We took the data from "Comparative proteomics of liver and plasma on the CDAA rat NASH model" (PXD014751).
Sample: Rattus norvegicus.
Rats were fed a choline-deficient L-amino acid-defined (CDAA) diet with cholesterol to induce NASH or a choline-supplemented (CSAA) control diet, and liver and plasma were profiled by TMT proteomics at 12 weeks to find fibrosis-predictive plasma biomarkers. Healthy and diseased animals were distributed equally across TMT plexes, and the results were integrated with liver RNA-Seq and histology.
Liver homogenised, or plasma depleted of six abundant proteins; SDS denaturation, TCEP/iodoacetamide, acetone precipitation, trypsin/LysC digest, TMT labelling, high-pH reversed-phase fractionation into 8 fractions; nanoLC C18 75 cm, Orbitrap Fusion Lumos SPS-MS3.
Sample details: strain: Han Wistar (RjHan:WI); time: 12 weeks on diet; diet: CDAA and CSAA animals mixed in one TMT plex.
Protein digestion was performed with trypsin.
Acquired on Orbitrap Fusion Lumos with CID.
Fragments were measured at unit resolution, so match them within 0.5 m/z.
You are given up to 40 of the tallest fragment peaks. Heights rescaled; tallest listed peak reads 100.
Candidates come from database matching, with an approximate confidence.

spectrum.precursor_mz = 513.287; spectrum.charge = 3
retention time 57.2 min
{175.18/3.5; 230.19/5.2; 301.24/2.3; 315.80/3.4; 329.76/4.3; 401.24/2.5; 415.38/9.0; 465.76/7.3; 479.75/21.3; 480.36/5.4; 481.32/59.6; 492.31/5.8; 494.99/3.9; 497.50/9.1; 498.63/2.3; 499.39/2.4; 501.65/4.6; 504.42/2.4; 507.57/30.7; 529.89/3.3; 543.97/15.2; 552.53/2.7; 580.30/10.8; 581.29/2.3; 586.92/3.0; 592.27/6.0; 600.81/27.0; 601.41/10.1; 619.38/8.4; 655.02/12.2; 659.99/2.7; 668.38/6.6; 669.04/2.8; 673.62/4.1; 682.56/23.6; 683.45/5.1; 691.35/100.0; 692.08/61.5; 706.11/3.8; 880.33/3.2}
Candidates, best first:
1. [TMT6plex]-AK[TMT6plex]GNEQNYR: almost certain
Modified residues: a TMT 6/10/11-plex tag on the N-terminus and a TMT 6/10/11-plex tag on K2
Share of listed intensity explained: 32%
Cleavages seen: 7 of 8
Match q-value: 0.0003
Fragment ions: 507.57 prec-H2O+++; 600.81 b7++; 682.56 b8++; 479.75 b5++; 543.97 b6++; 580.30 y4+; 415.38 b4++; 619.38 y8++; 329.76 b2++; 175.18 y1+; 880.33 y7+; 581.29 y4+ 13C; 301.24 b1+